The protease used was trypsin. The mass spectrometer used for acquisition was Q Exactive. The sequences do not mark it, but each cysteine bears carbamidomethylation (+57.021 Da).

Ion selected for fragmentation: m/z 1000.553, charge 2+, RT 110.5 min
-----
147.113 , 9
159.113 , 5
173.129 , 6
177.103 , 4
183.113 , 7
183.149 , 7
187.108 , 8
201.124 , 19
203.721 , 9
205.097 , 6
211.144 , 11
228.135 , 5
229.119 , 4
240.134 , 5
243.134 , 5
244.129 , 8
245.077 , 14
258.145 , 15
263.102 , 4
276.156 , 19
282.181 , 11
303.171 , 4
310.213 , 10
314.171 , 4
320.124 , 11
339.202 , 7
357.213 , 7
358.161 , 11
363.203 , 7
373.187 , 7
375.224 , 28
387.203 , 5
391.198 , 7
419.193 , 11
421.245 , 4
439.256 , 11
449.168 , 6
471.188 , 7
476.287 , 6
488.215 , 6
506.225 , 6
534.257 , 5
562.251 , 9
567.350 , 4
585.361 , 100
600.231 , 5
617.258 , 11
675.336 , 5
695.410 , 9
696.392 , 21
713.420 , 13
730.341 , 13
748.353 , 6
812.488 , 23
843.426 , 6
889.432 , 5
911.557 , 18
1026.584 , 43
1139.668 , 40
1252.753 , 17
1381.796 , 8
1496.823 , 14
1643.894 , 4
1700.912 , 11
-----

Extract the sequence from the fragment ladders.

The precursor has m/z 1000.553 and charge 2+, which gives a neutral mass of 1999.091 Da.

Reading from the C-terminal end, the y series starts at water plus a proton (19.018):
y1 147.113: +128.095 = K
y2 276.156: +129.043 = E
y3 375.224: +99.068 = V
y5 585.361: +210.137 = a gap that could be L/I + P
y6 713.420: +128.059 = Q
y7 812.488: +99.068 = V
y8 911.557: +99.069 = V
y9 1026.584: +115.027 = D
y10 1139.668: +113.084 = L/I
y11 1252.753: +113.085 = L/I
y12 1381.796: +129.043 = E
y13 1496.823: +115.027 = D
y14 1643.894: +147.071 = F
y15 1700.912: +57.018 = G
From the last y ion up to MH+: 299.19 = residues not identified by this step

b series, N-terminal end first, starting from the mass of a proton (1.007):
b2 201.124: +200.117 = a gap that could be L/I + S, or T + V
b(n) 357.213: +156.089 = a gap that could be R, or G + V
b(n) 748.353: +391.140 = residues not identified by this step

Across the two ladders, b 201.124 to the complement of y 1700.912: 99.07 = V

Partial sequence: <gap 200.117>VGFDELLDVVQ<gap 210.137>VEK. L = Leu or Ile.

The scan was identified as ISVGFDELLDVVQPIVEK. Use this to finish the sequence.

Gap 200.117 -> IS (200.116)
Gap 210.137 -> PI (210.137)
Peptide mass: 1999.088 Da (calculated).

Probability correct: 0.99
Annotated peaks:
147.113 y1
276.156 y2
375.224 y3
585.361 y5
713.420 y6
812.488 y7
911.557 y8
1026.584 y9
1139.668 y10
1252.753 y11
1381.796 y12
1496.823 y13
1643.894 y14
1700.912 y15
201.124 b2
357.213 b4
748.353 b7
258.145 y2-H2O
567.350 y5-H2O
695.410 y6-H2O
696.392 y6-NH3
183.113 b2-H2O
282.181 b3-H2O
339.202 b4-H2O
730.341 b7-H2O
843.426 b8-H2O
173.129 a2
159.113 internal SV-CO
177.103 internal GF-CO
183.149 internal PI-CO
187.108 internal SV
205.097 internal GF
211.144 internal PI
228.135 internal VQ
229.119 internal LD
243.134 internal EL
244.129 internal SVG
245.077 internal DE
263.102 internal FD
310.213 internal PIV
314.171 internal DVV
320.124 internal GFD
358.161 internal DEL
391.198 internal SVGF
419.193 internal VGFD
439.256 internal PIVE
449.168 internal GFDE